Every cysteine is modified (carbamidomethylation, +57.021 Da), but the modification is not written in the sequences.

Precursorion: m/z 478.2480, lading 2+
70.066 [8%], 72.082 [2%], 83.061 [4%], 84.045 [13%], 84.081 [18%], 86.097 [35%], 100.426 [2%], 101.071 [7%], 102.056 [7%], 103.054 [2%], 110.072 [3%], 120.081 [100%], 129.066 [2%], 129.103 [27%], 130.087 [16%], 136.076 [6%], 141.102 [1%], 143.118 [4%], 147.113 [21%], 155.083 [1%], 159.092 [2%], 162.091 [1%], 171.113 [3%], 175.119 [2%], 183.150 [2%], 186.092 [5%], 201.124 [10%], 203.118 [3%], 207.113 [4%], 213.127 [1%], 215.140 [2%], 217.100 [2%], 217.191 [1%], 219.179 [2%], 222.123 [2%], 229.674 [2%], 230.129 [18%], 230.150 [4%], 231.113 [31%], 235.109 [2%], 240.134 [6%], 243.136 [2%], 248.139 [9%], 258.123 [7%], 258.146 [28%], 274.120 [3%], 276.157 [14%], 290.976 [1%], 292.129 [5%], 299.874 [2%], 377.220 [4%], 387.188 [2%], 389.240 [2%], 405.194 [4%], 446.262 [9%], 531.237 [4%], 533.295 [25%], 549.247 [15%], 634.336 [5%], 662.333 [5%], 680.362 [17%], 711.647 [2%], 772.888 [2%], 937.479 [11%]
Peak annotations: 84.045 immonium E-H2O, 84.081 immonium K-NH3, 86.097 immonium L/I, 101.071 a1, 102.056 immonium E, 120.081 immonium F, 129.103 y1-H2O, 130.087 y1-NH3, 143.118 internal GI-CO, 147.113 y1, 171.113 internal GI, 207.113 internal FS-CO, 215.140 internal IE-CO, 217.100 internal FS-H2O, 235.109 internal FS, 243.136 internal IE, 248.139 a2, 258.123 b2-H2O, 258.146 y2-H2O, 274.120 internal FSG-H2O, 276.157 y2, 292.129 internal FSG, 387.188 internal SGIE, 389.240 y3, 405.194 b3-H2O, 446.262 y4, 533.295 y5, 549.247 b5-H2O, 662.333 b6-H2O, 680.362 y6
Best match: QFFSGIEK
Conf.: very high
Formula: C45H66N10O13
Theoretical neutral mass: 954.4811 Da
Precursor error: +0.4 ppm
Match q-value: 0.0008
Source protein: Protein FAM98A (Fam98a, Q5FWT1)
Neutral mass: 954.481 Da
Termini: one end was not made by the enzyme
Order not fixed by the main ion series: Q1-F2

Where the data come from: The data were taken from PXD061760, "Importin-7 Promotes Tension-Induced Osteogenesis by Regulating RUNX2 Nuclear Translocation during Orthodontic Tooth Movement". The analysed material came from Rattus norvegicus. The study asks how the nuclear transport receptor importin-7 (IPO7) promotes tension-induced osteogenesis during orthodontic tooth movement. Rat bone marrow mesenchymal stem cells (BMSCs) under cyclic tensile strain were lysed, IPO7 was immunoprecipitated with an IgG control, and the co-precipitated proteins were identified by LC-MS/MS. Enzyme used for proteolysis: trypsin. Data were collected on Q Exactive. Where isotope peaks gave a fragment's charge, it was converted to its singly charged m/z.